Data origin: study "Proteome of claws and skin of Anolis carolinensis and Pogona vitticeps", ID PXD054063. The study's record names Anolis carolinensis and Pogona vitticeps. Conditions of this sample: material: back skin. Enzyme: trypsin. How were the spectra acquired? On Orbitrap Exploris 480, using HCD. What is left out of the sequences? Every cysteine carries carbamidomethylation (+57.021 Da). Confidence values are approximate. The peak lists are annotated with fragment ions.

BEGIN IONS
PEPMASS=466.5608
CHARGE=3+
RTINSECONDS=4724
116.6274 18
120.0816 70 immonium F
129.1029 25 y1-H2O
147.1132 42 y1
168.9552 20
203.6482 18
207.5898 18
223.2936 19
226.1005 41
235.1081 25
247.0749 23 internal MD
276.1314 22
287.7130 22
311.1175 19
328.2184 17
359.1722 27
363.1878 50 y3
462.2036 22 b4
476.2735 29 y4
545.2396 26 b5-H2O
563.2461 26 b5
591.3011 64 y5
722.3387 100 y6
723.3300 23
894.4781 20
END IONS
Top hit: ADFQTIMDLSEK [99%]
Mods: none; Elemental formula: C60H96N14O22S; Monoisotopic mass: 1396.6544 Da; Precursor mass error: +4.4 ppm; Explained intensity: 61%; Cleavages seen: 7 of 11; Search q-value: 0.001; From protein: Alpha-fetoprotein-like (LOC110089918, A0A6J0V7Y0); Protein positions: 253-264; Stretches of unproven order: A1-Q4, S10-E11